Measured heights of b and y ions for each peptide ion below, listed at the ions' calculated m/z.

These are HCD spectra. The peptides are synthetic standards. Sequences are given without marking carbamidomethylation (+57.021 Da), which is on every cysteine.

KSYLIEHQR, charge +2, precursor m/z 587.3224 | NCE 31
175.119, 0.140 y1 | 216.134, 0.130 b2 | 303.178, 0.140 y2 | 341.685, 0.040 y5++ | 379.198, 0.070 b3 | 398.227, 0.060 y6++ | 440.236, 0.340 y3 | 479.759, 0.180 y7++ | 492.282, 0.110 b4 | 500.267, 0.020 b8++
523.275, 0.240 y8++ | 569.279, 0.580 y4 | 605.366, 0.070 b5 | 682.363, 0.790 y5 | 734.408, 0.040 b6 | 795.447, 0.550 y6 | 871.467, 0.070 b7 | 958.510, 0.630 y7 | 999.526, 0.040 b8 | 1045.542, 1.000 y8

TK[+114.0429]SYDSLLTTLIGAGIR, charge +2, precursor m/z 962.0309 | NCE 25
175.119, 0.100 y1 | 288.203, 0.030 y2 | 344.193, 0.750 b2 | 345.224, 0.190 y3 | 416.262, 0.110 y4 | 431.225, 0.310 b3 | 473.283, 0.910 y5 | 586.367, 0.380 y6 | 594.288, 0.160 b4 | 699.451, 0.260 y7
709.315, 0.320 b5 | 796.347, 0.150 b6 | 800.499, 0.400 y8 | 901.547, 0.880 y9 | 909.431, 0.390 b7 | 911.507, 0.120 y16++ | 1014.631, 0.790 y10 | 1022.515, 0.510 b8 | 1123.563, 0.240 b9 | 1127.715, 0.270 y11
1214.747, 0.470 y12 | 1224.611, 0.130 b10 | 1329.774, 0.410 y13 | 1337.695, 0.200 b11 | 1450.779, 0.330 b12 | 1492.837, 0.330 y14 | 1578.837, 0.100 b14 | 1579.869, 1.000 y15 | 1748.943, 0.030 b16

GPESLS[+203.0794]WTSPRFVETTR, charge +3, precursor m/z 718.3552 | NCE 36
155.081, 0.940 b2 | 175.119, 1.000 y1 | 276.167, 0.100 y2 | 284.124, 0.620 b3 | 371.156, 0.340 b4 | 377.214, 0.750 y3 | 503.277, 0.300 y8++ | 506.257, 0.120 y4 | 546.793, 0.330 y9++ | 597.317, 0.420 y10++
605.325, 0.120 y5 | 690.357, 0.770 y11++ | 752.394, 0.280 y6 | 835.413, 0.300 y12++ | 891.955, 0.110 y13++ | 935.471, 0.390 y14++ | 999.992, 0.100 y15++ | 1005.548, 0.110 y8

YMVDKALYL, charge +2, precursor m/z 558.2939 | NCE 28
132.102, 0.210 y1 | 295.111, 0.480 b2 | 295.165, 0.280 y2 | 394.180, 0.030 b3 | 411.215, 0.020 b7++ | 476.762, 0.010 y8++ | 492.747, 0.060 b8++ | 509.206, 0.030 b4 | 607.381, 0.070 y5 | 637.301, 0.040 b5
708.339, 0.110 b6 | 722.408, 0.280 y6 | 821.477, 1.000 y7 | 952.517, 0.180 y8 | 984.486, 0.170 b8

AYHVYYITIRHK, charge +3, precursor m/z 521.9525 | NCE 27
147.113, 0.256 y1 | 235.108, 0.128 b2 | 284.172, 0.051 y2 | 327.706, 0.141 y5++ | 372.167, 0.539 b3 | 384.248, 0.128 y6++ | 440.273, 0.103 y3 | 471.235, 0.218 b4 | 547.311, 0.385 y8++ | 553.357, 0.295 y4
596.846, 0.667 y9++ | 634.298, 0.282 b5 | 640.843, 0.115 b10++ | 654.405, 0.872 y5 | 665.375, 1.000 y10++ | 709.372, 0.103 b11++ | 746.907, 0.038 y11++ | 767.489, 0.167 y6 | 797.362, 0.513 b6 | 910.446, 0.090 b7
930.552, 0.141 y7 | 1093.615, 0.180 y8 | 1192.684, 0.051 y9

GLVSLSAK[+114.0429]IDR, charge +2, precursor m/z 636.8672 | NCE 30
171.113, 0.250 b2 | 175.119, 0.090 y1 | 270.181, 0.160 b3 | 290.146, 0.070 y2 | 357.213, 0.120 b4 | 402.222, 0.070 y6++ | 403.230, 0.090 y3 | 458.764, 0.090 y7++ | 470.297, 0.020 b5 | 502.280, 0.130 y8++
551.814, 0.150 y9++ | 557.329, 0.020 b6 | 608.356, 0.020 y10++ | 628.366, 0.030 b7 | 645.368, 0.160 y4 | 716.405, 0.280 y5 | 803.437, 1.000 y6 | 870.504, 0.020 b8 | 916.521, 0.340 y7 | 1003.553, 0.910 y8
1102.621, 0.130 y9

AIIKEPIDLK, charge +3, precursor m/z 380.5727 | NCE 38
147.113, 0.860 y1 | 185.128, 0.230 b2 | 260.197, 1.000 y2 | 293.184, 0.020 y5++ | 298.213, 0.030 b3 | 375.224, 0.580 y3 | 421.753, 0.020 y7++ | 426.307, 0.020 b4 | 488.308, 0.120 y4 | 555.350, 0.120 b5
585.361, 0.650 y5 | 652.403, 0.030 b6 | 714.403, 0.130 y6 | 842.498, 0.070 y7

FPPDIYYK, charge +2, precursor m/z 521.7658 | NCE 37
147.113, 0.430 y1 | 245.128, 0.140 b2 | 310.176, 0.380 y2 | 399.705, 0.210 y6++ | 448.232, 0.460 y7++ | 473.239, 0.460 y3 | 586.324, 0.320 y4 | 701.350, 0.140 y5 | 798.403, 1.000 y6 | 895.456, 0.110 y7

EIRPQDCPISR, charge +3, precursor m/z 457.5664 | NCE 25
175.119, 0.020 y1 | 236.648, 0.310 y4++ | 262.151, 0.130 y2 | 316.663, 0.040 y5++ | 375.235, 0.130 y3 | 399.235, 0.020 b3 | 450.206, 0.020 b7++ | 472.288, 1.000 y4 | 486.732, 0.020 y8++ | 564.783, 0.150 y9++
621.325, 0.030 y10++ | 624.346, 0.020 b5 | 632.318, 0.080 y5 | 739.373, 0.060 b6 | 747.345, 0.040 y6 | 899.404, 0.030 b7

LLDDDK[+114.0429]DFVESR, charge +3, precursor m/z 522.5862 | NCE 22
175.119, 0.010 y1 | 227.175, 0.270 b2 | 245.635, 0.040 y4++ | 262.151, 0.100 y2 | 319.169, 0.040 y5++ | 342.202, 0.030 b3 | 391.194, 0.360 y3 | 407.701, 0.020 b6++ | 457.229, 0.020 b4 | 465.214, 0.060 b7++
490.262, 0.260 y4 | 497.751, 0.060 y7++ | 538.748, 0.060 b8++ | 555.265, 0.070 y8++ | 572.256, 0.020 b5 | 588.283, 0.020 b9++ | 612.778, 0.080 y9++ | 637.330, 0.110 y5 | 670.292, 1.000 y10++ | 726.834, 0.310 y11++
752.357, 0.090 y6 | 814.394, 0.010 b6 | 929.421, 0.030 b7 | 1076.490, 0.040 b8

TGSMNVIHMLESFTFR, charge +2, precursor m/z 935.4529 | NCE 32
175.119, 0.170 y1 | 246.108, 0.070 b3 | 584.284, 0.100 y9++ | 590.260, 0.210 b6 | 657.336, 0.150 y5 | 690.361, 0.050 y11++ | 747.382, 0.050 y12++ | 786.378, 0.100 y6 | 812.902, 0.050 y13++ | 840.403, 0.120 b8
856.418, 0.050 y14++ | 899.462, 0.320 y7 | 1030.503, 0.430 y8 | 1167.562, 1.000 y9 | 1280.646, 0.630 y10 | 1379.714, 0.120 y11 | 1493.757, 0.060 y12

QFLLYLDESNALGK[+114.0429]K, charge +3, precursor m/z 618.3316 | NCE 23
147.113, 0.070 y1 | 276.134, 0.090 b2 | 280.182, 0.010 y4++ | 372.722, 0.050 y6++ | 416.238, 0.090 y7++ | 446.272, 0.410 y3 | 480.759, 0.050 y8++ | 502.302, 0.060 b4 | 538.273, 0.170 y9++ | 559.356, 0.370 y4
594.815, 0.440 y10++ | 630.393, 0.200 y5 | 665.366, 0.100 b5 | 676.346, 1.000 y11++ | 744.436, 0.130 y6 | 778.450, 0.060 b6 | 789.430, 0.340 y13++ | 831.468, 0.140 y7 | 893.477, 0.060 b7 | 960.511, 0.060 y8
1022.519, 0.040 b8 | 1075.538, 0.080 y9 | 1109.551, 0.030 b9 | 1188.622, 0.030 y10 | 1294.631, 0.030 b11

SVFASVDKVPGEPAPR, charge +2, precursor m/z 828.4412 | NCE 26
187.108, 0.030 b2 | 272.172, 0.030 y2 | 334.176, 0.110 b3 | 405.213, 0.090 b4 | 440.262, 0.350 y4 | 492.245, 0.060 b5 | 626.326, 0.110 y6 | 661.857, 0.090 y13++ | 706.341, 0.080 b7 | 723.378, 1.000 y7
735.391, 0.360 y14++ | 822.447, 0.280 y8 | 834.436, 0.070 b8 | 933.504, 0.520 b9 | 950.542, 0.160 y9 | 1065.569, 0.320 y10 | 1164.637, 0.090 y11 | 1216.621, 0.150 b12 | 1251.669, 0.160 y12 | 1322.706, 0.060 y13